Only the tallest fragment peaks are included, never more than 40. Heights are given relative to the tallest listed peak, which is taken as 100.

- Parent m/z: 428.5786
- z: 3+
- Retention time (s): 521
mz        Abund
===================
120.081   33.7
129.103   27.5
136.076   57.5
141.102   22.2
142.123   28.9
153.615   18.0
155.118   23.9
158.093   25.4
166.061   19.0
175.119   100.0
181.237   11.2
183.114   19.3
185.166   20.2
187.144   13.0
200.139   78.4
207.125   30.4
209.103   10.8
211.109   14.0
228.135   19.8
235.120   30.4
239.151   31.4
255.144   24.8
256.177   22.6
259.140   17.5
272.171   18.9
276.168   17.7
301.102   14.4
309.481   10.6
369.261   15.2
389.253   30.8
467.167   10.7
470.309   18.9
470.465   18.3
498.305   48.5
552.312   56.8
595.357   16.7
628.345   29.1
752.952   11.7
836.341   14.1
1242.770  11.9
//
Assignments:
- y1, 175.119
- y2, 276.168
- y3, 389.253
- y4, 552.312
- b2, 256.177
- b3, 369.261
- b4, 498.305
- b5, 595.357
- y1-NH3, 158.093
- y2-NH3, 259.140
- b2-NH3, 239.151
- b2-NH3²⁺, 120.081
- a4, 470.309
- PH-CO internal, 207.125
- PH internal, 235.120
- immonium Y, 136.076
Leading candidate: VRIEPHYITR
Confidence: 0.99
Calculated monoisotopic mass: 1282.7146 Da | Precursor mass error: -0.5 ppm | Intensity explained: 53% | Bond coverage: 8 of 9 | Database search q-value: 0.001

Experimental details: Species listed for the study: Aeromonas bestiarum and Aeromonas rivuli. Sample conditions: strain: DSM 13956; material: culture supernatant (secretome); medium: M9 minimal medium with amorphous chitin 0.5 g/L. Protease used: trypsin. Run on Q Exactive HF, fragmented with HCD.